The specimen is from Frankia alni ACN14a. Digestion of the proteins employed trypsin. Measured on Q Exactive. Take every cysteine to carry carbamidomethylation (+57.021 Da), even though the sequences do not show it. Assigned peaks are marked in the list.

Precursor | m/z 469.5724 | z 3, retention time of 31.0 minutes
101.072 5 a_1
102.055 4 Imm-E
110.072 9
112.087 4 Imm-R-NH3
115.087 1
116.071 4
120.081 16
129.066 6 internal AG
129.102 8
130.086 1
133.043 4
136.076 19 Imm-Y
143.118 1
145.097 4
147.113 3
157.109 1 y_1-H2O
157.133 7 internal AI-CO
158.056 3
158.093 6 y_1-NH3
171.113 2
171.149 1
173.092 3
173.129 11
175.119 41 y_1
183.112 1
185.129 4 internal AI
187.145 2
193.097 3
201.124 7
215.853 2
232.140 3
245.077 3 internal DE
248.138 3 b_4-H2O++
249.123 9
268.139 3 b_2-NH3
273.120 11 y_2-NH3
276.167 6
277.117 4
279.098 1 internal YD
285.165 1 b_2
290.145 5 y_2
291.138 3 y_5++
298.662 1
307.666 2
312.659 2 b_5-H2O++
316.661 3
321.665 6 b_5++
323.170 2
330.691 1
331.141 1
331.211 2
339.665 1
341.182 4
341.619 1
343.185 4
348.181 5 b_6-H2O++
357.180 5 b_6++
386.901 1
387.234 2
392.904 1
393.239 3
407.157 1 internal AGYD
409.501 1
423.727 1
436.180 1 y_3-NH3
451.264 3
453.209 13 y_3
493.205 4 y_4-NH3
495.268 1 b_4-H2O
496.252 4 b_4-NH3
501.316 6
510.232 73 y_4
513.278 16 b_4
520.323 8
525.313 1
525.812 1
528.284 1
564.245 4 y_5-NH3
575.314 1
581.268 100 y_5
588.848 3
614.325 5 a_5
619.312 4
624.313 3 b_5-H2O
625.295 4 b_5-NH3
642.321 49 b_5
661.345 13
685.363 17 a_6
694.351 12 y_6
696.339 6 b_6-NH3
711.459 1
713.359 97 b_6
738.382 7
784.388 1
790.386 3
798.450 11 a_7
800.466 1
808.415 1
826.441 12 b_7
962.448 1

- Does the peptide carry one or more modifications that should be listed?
  Modifications to report: none.

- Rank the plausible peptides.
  {"QRIDEAIAGYDR": "99%"}

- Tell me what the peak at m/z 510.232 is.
  Assignment for m/z 510.232: y_4, i.e. the last 4 residues (GYDR), charge 1+.

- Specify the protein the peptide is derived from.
  Carveol dehydrogenase ((+)-trans-carveol dehydrogenase) (CDH), NAD(P)-binding domain (FRAAL3338, Q0RKH6), residues 201 to 212.

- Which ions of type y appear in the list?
  y1, y2, y3, y4, y5 and y6.

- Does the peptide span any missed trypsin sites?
  No cut occurred after R2, so the count is 1.